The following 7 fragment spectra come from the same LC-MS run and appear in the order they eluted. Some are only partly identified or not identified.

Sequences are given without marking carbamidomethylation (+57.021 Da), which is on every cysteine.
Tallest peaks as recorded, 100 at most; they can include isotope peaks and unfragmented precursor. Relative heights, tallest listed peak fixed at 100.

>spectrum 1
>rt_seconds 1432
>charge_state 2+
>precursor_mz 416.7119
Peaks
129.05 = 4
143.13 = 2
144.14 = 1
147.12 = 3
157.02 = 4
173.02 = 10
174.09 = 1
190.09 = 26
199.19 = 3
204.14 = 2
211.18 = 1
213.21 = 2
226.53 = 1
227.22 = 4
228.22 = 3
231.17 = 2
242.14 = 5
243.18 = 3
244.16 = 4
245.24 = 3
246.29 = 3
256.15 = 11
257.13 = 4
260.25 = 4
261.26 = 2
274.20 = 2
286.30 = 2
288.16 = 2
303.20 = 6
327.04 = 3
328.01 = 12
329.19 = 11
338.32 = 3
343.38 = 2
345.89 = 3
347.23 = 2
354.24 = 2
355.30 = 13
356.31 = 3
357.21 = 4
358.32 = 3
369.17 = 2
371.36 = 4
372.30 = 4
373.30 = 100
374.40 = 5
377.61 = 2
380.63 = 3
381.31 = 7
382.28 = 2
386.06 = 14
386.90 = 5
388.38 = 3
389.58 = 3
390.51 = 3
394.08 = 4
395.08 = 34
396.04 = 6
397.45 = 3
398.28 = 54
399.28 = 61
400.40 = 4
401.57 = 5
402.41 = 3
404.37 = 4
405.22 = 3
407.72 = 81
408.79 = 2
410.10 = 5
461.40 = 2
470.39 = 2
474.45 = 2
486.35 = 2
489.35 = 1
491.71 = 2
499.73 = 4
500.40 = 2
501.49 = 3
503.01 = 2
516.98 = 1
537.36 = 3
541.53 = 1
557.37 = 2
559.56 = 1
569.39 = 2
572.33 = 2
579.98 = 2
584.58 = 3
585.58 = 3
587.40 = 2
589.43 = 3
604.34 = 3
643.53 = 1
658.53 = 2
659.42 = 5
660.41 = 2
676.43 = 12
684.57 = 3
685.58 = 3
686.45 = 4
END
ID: (+43.01)-LSQEANK 85%
Fragment assignments:
- y1, 147.12
- y6, 676.43
- b1, 157.02
- b6, 686.45
- b3-17, 355.30
- p-18^2+, 407.72
- b3-17 13C, 356.31

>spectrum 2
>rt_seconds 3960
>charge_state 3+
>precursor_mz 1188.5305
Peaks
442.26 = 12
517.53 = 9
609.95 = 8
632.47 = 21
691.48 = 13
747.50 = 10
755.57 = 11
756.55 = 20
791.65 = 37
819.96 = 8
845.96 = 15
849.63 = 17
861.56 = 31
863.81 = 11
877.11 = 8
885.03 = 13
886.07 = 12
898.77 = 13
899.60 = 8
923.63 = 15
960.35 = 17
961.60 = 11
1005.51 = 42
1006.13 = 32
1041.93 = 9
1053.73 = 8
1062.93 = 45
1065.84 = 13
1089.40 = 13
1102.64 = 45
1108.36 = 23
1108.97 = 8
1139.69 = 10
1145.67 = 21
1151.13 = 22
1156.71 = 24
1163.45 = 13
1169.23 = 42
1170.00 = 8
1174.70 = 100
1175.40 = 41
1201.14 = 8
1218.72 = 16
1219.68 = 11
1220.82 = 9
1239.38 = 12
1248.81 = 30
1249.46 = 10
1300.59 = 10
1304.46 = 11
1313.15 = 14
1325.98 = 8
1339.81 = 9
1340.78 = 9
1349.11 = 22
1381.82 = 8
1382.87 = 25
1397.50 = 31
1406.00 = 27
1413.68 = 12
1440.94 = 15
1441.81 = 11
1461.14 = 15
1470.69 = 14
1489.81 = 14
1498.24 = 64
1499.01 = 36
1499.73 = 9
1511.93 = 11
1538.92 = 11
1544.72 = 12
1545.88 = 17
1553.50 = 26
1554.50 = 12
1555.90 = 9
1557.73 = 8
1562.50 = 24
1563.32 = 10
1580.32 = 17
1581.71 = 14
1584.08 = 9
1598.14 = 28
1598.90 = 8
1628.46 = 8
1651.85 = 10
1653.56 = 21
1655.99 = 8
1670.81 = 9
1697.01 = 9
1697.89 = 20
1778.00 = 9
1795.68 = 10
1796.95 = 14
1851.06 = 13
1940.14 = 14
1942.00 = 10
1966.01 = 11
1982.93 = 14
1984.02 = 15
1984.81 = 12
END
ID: (+43.01)-AQQAQGGANAEGKADDNVVDAEYEEVNDDQNKK 85%
Fragment assignments:
- y6, 747.50
- y7, 861.56
- y8, 960.35
- y9, 1089.40
- y10, 1218.72
- y10^2+, 609.95
- y11, 1381.82
- y11^2+, 691.48
- y13, 1581.71
- y13^2+, 791.65
- y15, 1795.68
- y18^2+, 1062.93
- b4, 442.26
- b18^2+, 885.03
- b20, 1982.93
- y18-18^2+, 1053.73
- y5 or y16^3+, 632.47
- b20 13C, 1984.02

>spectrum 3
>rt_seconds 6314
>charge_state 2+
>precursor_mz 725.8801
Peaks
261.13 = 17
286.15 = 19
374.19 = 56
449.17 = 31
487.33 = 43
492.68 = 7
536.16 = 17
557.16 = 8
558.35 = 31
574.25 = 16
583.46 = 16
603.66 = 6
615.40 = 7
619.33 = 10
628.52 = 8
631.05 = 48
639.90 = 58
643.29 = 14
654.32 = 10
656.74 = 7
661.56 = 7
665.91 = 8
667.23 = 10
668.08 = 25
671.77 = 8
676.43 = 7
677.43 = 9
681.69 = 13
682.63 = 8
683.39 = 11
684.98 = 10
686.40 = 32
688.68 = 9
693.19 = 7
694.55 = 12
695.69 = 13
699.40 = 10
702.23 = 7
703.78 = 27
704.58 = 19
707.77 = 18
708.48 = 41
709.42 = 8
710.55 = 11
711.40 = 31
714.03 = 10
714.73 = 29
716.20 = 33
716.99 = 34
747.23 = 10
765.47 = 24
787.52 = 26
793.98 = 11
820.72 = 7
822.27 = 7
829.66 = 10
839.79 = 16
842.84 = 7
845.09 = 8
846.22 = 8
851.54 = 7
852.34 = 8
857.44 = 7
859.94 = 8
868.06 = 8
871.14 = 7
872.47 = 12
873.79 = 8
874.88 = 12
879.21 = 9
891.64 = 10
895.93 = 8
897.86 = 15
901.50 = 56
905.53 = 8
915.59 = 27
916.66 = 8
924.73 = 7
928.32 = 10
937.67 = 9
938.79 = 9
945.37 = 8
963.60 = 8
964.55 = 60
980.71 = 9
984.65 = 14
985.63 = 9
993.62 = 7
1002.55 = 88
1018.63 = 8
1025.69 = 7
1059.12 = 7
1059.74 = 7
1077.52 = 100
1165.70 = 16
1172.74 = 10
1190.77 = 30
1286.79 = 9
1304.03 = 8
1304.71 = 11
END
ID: (+43.01)-ELYSQTQAILNK 90%
Fragment assignments:
- y2, 261.13
- y3, 374.19
- y4, 487.33
- y5, 558.35
- y6, 686.40
- y7, 787.52
- y8, 915.59
- y9, 1002.55
- y10, 1165.70
- y10^2+, 583.46
- y11^2+, 639.90
- b2, 286.15
- b3, 449.17
- b4, 536.16
- b6, 765.47
- b8, 964.55
- b9, 1077.52
- b11, 1304.71
- p-18^2+, 716.99
- y8 13C, 916.66

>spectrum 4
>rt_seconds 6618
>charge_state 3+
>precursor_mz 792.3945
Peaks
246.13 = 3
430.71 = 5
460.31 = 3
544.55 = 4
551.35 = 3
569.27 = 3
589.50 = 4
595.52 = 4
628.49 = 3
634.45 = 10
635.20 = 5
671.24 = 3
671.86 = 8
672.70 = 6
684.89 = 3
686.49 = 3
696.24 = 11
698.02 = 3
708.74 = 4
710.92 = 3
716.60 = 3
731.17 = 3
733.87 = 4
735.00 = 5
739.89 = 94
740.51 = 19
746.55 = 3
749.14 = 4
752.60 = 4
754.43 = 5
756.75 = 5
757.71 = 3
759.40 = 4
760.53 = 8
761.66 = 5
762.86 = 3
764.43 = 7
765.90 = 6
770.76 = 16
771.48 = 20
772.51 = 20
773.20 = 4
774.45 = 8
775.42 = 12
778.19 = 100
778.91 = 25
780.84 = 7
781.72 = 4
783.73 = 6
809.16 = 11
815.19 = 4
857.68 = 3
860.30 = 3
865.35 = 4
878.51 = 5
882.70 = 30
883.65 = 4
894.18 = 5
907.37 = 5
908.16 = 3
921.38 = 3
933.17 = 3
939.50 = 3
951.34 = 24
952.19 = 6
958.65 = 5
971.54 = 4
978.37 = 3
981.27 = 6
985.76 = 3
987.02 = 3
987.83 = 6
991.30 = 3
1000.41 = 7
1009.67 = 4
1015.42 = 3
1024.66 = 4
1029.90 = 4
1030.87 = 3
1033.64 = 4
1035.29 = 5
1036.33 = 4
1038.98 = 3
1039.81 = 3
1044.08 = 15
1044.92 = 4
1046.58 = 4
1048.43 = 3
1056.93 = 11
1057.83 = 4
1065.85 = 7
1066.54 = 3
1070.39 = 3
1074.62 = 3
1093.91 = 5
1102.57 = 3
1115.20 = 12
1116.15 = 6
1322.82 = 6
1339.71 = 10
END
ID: (+43.01)-DMGQHFSNLITIDRDETIVK 75%
Fragment assignments:
- y2, 246.13
- y4, 460.31
- y5, 589.50
- y14^2+, 809.16
- y15^2+, 882.70
- y16^2+, 951.34
- y16^3+, 634.45
- y18^3+, 696.24
- y19^3+, 739.89
- b6, 759.40
- b19^2+, 1115.20
- b18-18^2+ or b18-17^2+, 1056.93

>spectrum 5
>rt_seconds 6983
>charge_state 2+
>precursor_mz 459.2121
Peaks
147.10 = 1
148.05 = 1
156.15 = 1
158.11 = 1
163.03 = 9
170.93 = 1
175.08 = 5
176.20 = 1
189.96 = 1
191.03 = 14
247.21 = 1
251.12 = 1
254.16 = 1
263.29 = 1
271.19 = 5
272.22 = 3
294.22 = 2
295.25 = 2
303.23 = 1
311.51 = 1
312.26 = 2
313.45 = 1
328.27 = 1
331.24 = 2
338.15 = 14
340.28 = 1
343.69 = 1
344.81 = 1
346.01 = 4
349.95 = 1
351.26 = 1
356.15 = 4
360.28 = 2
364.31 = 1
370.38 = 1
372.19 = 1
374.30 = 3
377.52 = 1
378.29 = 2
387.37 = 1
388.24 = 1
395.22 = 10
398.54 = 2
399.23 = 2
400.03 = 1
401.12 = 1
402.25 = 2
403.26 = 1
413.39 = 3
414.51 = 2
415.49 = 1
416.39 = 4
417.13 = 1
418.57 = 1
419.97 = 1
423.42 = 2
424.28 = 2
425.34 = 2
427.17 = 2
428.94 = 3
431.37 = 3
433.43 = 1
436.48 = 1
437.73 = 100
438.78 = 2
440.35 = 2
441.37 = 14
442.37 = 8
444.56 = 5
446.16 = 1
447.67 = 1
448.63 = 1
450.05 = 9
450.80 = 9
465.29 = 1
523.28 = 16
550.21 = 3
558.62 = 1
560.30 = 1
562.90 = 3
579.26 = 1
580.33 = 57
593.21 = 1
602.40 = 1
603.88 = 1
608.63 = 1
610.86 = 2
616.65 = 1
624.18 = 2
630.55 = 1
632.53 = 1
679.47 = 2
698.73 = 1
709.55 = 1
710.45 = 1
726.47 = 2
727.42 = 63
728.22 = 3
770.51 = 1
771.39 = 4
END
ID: (+43.01)-FFGGDGFK 85%
Fragment assignments:
- y5, 523.28
- y6, 580.33
- y7, 727.42
- b1, 191.03
- b2, 338.15
- b3, 395.22
- b7, 771.39
- a1, 163.03
- p-18^2+, 450.05

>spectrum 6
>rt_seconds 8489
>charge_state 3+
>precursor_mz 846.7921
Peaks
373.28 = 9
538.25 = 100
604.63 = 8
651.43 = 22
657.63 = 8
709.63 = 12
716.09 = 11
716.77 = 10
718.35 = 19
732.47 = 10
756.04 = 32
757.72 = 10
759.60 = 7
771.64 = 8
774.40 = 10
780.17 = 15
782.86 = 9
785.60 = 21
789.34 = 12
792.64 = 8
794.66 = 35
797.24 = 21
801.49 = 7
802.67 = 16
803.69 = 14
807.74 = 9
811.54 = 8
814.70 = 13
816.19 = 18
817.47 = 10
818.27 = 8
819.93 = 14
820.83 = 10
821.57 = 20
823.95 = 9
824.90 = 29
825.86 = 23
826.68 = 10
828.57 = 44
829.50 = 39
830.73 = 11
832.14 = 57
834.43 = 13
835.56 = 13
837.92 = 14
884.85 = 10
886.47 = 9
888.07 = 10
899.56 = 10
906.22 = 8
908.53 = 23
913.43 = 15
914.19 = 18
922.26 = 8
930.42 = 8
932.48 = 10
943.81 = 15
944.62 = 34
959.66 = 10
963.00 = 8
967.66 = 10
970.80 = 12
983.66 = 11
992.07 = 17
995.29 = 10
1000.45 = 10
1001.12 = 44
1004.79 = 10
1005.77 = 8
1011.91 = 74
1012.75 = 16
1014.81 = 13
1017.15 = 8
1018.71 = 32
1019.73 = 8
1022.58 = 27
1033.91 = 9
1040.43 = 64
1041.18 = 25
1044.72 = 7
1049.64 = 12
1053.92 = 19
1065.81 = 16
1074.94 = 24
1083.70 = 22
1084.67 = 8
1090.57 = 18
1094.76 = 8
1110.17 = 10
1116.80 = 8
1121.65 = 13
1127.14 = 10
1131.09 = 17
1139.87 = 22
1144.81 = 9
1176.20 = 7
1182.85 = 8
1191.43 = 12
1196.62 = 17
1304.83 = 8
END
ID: TSLAPGSK(+43.01)VVTGYLVNSGLLPYMK 75% or (+43.01)-TSLAPGSKVVTGYLVNSGLLPYMK 10%
Same sequence; the site is what is uncertain.
Fragment assignments, taking the likeliest candidate:
- y4, 538.25
- y5, 651.43
- y7, 821.57
- y8, 908.53
- y9, 1022.58
- y10, 1121.65
- y17^2+, 963.00
- y20^2+, 1083.70
- b4, 373.28
- b10, 983.66
- b13, 1304.83
- b14^2+, 709.63
- b16^2+, 816.19
- b18^2+, 888.07
- b19^2+, 944.62
- b20^2+, 1001.12
- b21^2+, 1049.64
- b22^2+, 1131.09
- b23^2+, 1196.62

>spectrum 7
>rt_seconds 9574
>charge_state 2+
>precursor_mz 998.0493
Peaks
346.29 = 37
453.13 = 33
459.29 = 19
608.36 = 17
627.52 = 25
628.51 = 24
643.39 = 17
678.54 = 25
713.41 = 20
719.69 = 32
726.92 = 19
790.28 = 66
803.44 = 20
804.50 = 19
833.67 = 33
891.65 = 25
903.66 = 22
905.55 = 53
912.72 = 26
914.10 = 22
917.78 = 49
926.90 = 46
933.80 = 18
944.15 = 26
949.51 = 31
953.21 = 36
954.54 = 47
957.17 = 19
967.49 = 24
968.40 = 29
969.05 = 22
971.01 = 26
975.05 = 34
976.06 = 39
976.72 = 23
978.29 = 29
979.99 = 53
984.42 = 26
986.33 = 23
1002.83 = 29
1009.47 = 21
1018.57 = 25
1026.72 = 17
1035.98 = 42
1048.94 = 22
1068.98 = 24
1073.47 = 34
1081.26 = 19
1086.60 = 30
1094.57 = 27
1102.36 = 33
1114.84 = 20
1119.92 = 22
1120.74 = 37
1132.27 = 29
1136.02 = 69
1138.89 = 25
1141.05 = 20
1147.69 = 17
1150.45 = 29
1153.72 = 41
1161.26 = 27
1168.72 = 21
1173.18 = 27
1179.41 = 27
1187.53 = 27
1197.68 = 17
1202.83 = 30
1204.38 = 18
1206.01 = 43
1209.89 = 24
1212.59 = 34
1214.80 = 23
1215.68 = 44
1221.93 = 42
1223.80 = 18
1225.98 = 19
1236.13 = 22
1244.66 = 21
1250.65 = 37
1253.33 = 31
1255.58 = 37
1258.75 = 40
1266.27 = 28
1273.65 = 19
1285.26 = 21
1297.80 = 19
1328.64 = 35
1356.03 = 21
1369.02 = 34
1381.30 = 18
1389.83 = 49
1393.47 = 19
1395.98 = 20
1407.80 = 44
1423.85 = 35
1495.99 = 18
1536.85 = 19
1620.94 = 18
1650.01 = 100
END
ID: (+43.01)-VSVIGAGFTGATTAFLIAQK 90%
Fragment assignments:
- y3, 346.29
- y4, 459.29
- y6, 719.69
- y8, 891.65
- y11, 1120.74
- y12, 1221.93
- y13, 1369.02
- b7, 627.52
- b15, 1423.85
- b16, 1536.85
- b17, 1650.01
- b12-18, 1086.60
- b14-18, 1258.75

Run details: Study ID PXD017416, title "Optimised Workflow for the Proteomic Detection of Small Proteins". The sample was sourced from Bacillus subtilis subsp. subtilis str. 168. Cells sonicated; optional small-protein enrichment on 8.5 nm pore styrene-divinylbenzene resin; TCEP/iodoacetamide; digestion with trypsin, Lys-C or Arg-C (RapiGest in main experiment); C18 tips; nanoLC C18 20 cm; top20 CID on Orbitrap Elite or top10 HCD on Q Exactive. The sample: strain: 168 trp+; material: cells; extract: Lys-C digest; method: LTQ Orbitrap Elite, CID. Digestion: trypsin. Acquired with CID fragmentation. Fragment m/z values are accurate only to about 0.5.